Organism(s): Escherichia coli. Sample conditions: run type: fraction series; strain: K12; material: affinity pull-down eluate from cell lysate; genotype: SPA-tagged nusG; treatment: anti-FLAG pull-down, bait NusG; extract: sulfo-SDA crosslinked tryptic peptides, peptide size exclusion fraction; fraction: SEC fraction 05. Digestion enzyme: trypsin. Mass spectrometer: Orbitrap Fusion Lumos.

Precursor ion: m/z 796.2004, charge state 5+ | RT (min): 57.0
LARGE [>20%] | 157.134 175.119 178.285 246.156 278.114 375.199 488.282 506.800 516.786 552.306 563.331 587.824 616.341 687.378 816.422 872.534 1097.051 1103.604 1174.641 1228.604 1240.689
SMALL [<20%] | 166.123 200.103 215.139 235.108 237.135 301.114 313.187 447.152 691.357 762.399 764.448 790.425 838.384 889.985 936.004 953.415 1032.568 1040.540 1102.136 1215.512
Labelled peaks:
y(1)+ 175.119
y(2)+ 246.156
y(3)+ 375.199
y(4)+ 488.282
y(5)+ 616.341
y(6)+ 687.378
y(7)+ 816.422
y(11)+ 1240.689
y(20)++ 1097.051
b(3)+ 313.187
b(5)+ 563.331
b(8)+ 872.534
b(9)+ 1032.568
b(9)++ 516.786
b(10)+ 1103.604
b(10)++ 552.306
b(11)+ 1174.641
b(11)++ 587.824
a(2)+ 157.134
AQ internal 200.103
LT internal 215.139
AY internal 235.108
VH internal 237.135
YN internal 278.114
NAD internal 301.114
Best hit: AIQLHPLVC(cam)AAYNADFDGDQMAVHVPLTLEAQLEAR
Match probability: 90%
Theoretical neutral mass: 3975.9611 Da | Error: +1.1 ppm | Explained intensity: 72% | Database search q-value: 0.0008 | Taxon: Escherichia coli | Order not fixed by the main ion series: A1-Q3, L4-H5, P6-V8, Y12-F16, D17-V25, P26-L29